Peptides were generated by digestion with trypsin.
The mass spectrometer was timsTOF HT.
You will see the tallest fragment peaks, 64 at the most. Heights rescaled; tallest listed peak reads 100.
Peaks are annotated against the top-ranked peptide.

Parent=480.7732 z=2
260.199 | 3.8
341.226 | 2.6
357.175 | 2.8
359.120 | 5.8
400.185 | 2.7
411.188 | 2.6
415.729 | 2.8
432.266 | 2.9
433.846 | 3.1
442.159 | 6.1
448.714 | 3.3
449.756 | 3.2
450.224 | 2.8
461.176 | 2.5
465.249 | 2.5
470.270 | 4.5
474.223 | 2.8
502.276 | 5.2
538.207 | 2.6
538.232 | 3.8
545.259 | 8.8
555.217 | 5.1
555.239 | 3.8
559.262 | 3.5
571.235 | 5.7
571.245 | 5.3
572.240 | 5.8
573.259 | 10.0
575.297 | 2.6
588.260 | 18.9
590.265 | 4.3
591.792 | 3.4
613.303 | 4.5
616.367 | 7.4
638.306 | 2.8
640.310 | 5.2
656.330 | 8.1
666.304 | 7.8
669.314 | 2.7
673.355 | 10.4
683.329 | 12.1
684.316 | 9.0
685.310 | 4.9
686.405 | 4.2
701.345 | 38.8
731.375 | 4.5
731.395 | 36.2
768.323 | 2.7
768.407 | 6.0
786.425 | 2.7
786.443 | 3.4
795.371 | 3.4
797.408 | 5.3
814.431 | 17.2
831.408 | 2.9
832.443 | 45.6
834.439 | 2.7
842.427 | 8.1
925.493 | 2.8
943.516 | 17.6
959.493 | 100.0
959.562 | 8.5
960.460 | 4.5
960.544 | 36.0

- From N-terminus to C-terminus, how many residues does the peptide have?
  Peptide length = 8 residues.

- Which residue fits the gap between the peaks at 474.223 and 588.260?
  The distance between the peaks is 114.037, which fits the residue mass of asparagine (N), 114.043.

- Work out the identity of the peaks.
  y2: 260.199
y5: 616.367
y6: 731.395
y7: 832.443
b4: 474.223
b5: 588.260
b6: 701.345
b7: 814.431
b5-NH3: 571.235
b6-H2O: 683.329
b6-NH3: 684.316
b7-NH3: 797.408
a6: 673.355
internal ENL: 357.175
internal DEN: 359.120

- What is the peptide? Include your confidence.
  #1 KTDENLIK (99%)

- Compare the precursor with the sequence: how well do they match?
  By calculation the m/z is 480.7717, which means an error of +3.2 ppm.